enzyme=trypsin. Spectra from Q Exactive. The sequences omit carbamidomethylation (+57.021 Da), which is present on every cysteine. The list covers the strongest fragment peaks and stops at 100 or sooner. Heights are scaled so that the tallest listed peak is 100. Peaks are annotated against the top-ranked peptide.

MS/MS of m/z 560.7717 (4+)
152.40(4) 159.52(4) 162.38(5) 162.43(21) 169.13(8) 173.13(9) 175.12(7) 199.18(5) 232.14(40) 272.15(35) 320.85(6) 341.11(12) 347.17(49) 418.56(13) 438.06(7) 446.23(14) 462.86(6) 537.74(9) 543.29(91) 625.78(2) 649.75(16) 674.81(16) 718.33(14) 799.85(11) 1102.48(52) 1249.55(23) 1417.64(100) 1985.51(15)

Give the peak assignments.
b13-H2O+ at 1417.64 | y5+ at 543.29 | b10+ at 1102.48 | y3+ at 347.17 | y2+ at 232.14 | y5++ at 272.15 | b11+ at 1249.55 | b12++ at 674.81 | y4+ at 446.23 | b13++ at 718.33 | b14++ at 799.85 | y1+ at 175.12

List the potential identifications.
1. SSAKEEDAFHFVSYVPVDGR (99%)